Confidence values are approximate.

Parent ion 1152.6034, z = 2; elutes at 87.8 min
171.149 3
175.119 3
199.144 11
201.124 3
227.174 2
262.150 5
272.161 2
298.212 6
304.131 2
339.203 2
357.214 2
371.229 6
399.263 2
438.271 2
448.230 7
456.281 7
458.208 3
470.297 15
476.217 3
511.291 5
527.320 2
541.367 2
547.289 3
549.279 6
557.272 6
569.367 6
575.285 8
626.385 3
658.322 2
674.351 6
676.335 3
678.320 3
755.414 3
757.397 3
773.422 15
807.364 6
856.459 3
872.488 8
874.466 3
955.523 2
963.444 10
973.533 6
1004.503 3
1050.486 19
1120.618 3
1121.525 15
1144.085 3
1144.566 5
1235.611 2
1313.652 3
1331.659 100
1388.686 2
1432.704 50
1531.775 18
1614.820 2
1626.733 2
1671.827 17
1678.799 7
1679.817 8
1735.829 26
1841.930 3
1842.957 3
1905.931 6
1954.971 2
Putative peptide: VVVTGLGM[+15.9949]VTPLASGVEETWSR
Match confidence: secure, 99%
Modified residues: oxidation on M8
Monoisotopic mass: 2303.1831 Da
Cleavages seen: 18 of 21
Organism: Paracoccus denitrificans
Residues whose order the peaks leave open: P11-L12, G15-V16
Fragment assignments: a2 171.149, y1 175.119, b2 199.144, int. VT 201.124, y2 262.150, int. TGL 272.161, b3 298.212, int. GM[+15.9949]V 304.131, int. VVTG 357.214, int. VTGL 371.229, b4 399.263, b5-H2O 438.271, y3 448.230, b5 456.281, a6 541.367, y4 549.279, b6 569.367, b7 626.385, y5 678.320, b8-H2O 755.414, b8 773.422, y6 807.364, b9 872.488, b10-H2O 955.523, y8 963.444, b10 973.533, y9 1050.486, y10 1121.525, precursor-NH3(2+) 1144.085, y12-H2O 1313.652, y12 1331.659, y13 1432.704, y14 1531.775, y15-CH4SO 1614.820, y16-CH4SO 1671.827, y15 1678.799, y15 iso1 1679.817, y16 1735.829, y18-CH4SO 1841.930, y18 1905.931

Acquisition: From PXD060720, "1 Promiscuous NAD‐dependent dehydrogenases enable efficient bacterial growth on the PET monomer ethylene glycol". This sample is of Paracoccus denitrificans SD1 origin. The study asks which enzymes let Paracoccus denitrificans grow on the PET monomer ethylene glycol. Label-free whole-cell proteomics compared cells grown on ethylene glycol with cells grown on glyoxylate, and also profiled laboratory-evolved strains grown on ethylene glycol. Conditions of this sample: material: cells. Protein digestion was performed with trypsin. Spectra were acquired by HCD fragmentation; the instrument was Orbitrap Exploris 480.